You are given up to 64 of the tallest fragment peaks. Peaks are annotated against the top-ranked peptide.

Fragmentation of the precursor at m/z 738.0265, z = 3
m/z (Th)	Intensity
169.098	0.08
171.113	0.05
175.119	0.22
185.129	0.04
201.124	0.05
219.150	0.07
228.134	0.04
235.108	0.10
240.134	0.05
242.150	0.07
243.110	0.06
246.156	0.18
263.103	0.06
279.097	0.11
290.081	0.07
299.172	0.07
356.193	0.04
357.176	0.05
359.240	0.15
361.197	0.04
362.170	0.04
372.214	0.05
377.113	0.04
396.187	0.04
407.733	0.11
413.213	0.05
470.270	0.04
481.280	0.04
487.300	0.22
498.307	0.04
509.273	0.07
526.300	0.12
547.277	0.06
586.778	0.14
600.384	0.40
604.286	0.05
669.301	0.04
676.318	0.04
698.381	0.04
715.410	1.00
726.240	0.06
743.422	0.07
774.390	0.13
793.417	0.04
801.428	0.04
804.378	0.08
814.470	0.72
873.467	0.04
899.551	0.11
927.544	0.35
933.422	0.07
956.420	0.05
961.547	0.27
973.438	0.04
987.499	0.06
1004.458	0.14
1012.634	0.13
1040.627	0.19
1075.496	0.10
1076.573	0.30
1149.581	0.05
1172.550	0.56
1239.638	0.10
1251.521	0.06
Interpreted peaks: 175.119 (y1 +R) | 246.156 (y2 +A) | 359.240 (y3 +I) | 487.300 (y4 +Q) | 600.384 (y5 +L) | 715.410 (y6 +D) | 961.547 (y8 +FV) | 481.280 (y8 2+) | 1076.573 (y9 +D) | 1239.638 (y10 +Y) | 171.113 (b2 +GI) | 299.172 (b3 +Q) | 413.213 (b4 +N) | 526.300 (b5 +L) | 973.438 (b9) | 1251.521 (b11 +YD) | 470.270 (y4-NH3) | 698.381 (y6-NH3) | 396.187 (b4-NH3) | 509.273 (b5-NH3) | 669.301 (b6-NH3) | 956.420 (b9-NH3) | 498.307 (a5) | 185.129 (internal IA) | 228.134 (internal NL) | 235.108 (internal AY) | 242.150 (internal IQ) | 243.110 (internal QN) | 263.103 (internal DF) | 279.097 (internal YD) | 290.081 (internal C[Carbamidomethyl]E) | 356.193 (internal IQN) | 357.176 (internal DLQ) | 362.170 (internal DFV) | 377.113 (internal C[Carbamidomethyl]ES)
Possible sequences:
1. GIQNLC[Carbamidomethyl]ESAYDFVDLQIAR (prob. 99%)
Mods: carbamidomethylation on C6
Chemical formula: C96H150N26O32S
Calculated monoisotopic mass: 2211.0630 Da
Error: -2.4 ppm
Intensity explained: 54%
Bond coverage: 13 of 18
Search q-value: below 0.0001
Protein: ATP synthase subunit a (atpB, Q0RDA8)
Protein positions: 70-88
Order not shown by the fragments: G1-I2, C6-A9, F12-V13
Another precursor seems to contribute: RPFGTLAALLPAAEQEWWR, charge 3, m/z 738.06; its peaks: 361.197 (y2) | 547.277 (y3) | 676.318 (y4) | 743.422 (b7) | 804.378 (y5) | 927.544 (b9) | 933.422 (y6) | 1004.458 (y7) | 1040.627 (b10) | 1075.496 (y8) | 1172.550 (y9)

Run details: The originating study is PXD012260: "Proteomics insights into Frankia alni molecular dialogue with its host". The biological source of the sample is Frankia alni ACN14a. Protease: trypsin. Acquisition was done on Q Exactive.